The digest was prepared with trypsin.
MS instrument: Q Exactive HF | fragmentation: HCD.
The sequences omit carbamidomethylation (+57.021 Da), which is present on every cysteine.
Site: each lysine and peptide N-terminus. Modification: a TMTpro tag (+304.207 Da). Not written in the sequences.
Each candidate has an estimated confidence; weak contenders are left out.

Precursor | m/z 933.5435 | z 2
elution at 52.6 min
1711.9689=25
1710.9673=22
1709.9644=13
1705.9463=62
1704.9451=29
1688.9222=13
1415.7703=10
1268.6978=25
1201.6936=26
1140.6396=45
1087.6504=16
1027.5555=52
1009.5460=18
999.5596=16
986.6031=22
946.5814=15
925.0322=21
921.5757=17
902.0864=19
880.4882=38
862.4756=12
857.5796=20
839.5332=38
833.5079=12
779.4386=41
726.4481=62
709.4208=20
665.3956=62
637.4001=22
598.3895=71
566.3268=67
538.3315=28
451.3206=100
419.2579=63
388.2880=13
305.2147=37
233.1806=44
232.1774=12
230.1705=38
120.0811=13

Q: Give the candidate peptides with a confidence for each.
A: NFVNTFIQFK
Confidence in the match: 0.99

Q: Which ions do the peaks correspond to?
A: 120.0811 -> imm. F, 305.2147 -> tag ion, 419.2579 -> b1, 451.3206 -> y1, 538.3315 -> a2, 566.3268 -> b2, 598.3895 -> y2, 637.4001 -> a3, 665.3956 -> b3, 709.4208 -> y3-NH3, 726.4481 -> y3, 779.4386 -> b4, 839.5332 -> y4, 862.4756 -> b5-H2O, 880.4882 -> b5, 925.0322 -> parent-NH3^2+, 986.6031 -> y5, 999.5596 -> a6, 1009.5460 -> b6-H2O, 1027.5555 -> b6, 1087.6504 -> y6, 1140.6396 -> b7, 1201.6936 -> y7, 1268.6978 -> b8, 1415.7703 -> b9

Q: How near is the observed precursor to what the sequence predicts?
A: The error is +1.5 ppm relative to the theoretical m/z of 933.5421.

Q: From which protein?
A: Testis-specific chromodomain protein Y 1 (CDY1, Q9Y6F8), residues 371 to 380 (other genes whose proteins hold it: 2).